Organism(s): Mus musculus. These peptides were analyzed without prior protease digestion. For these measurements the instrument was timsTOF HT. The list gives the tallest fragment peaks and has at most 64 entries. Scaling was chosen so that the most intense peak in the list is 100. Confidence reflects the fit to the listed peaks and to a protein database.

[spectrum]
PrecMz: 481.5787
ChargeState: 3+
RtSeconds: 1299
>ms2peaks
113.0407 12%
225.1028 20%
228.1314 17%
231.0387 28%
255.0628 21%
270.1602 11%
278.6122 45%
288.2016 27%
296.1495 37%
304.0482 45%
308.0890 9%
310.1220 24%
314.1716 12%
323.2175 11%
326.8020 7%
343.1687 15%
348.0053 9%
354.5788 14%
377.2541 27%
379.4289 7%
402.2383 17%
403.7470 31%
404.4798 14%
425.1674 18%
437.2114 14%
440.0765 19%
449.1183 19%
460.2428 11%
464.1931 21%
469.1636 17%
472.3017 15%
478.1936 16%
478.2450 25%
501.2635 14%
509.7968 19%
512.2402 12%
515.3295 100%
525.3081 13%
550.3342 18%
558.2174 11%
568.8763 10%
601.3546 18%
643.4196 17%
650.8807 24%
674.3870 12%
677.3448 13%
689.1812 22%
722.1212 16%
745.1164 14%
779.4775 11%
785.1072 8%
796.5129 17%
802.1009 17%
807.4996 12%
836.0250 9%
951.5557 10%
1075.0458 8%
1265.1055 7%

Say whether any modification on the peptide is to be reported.
Yes. Mods: acetylation on the N-terminus.

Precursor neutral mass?
Computed: 1441.714 Da. Method: (m/z − 1.00728) × 3.

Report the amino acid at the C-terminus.
The residue is arginine (R).

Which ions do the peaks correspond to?
y2 +LR: 288.20
y3 +N: 402.24
y4 +L: 515.33
y5 +K: 643.42
y6 2+ +Y: 403.75
y8 2+ +PD: 509.80
b3 +[+42.0106]-MNH: 425.17
b5-H2O 2+: 310.12
b8-H2O 2+: 512.24

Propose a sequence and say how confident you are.
[+42.0106]-MNHPDYKLNLR
Match confidence: very high
Alternatives: none close

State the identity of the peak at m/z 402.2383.
At m/z 402.2383: y3, corresponding to the last 3 residues (NLR), charge 1+.

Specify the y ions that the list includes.
y2, y3, y4, y5, y6 and y8.

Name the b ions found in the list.
b3.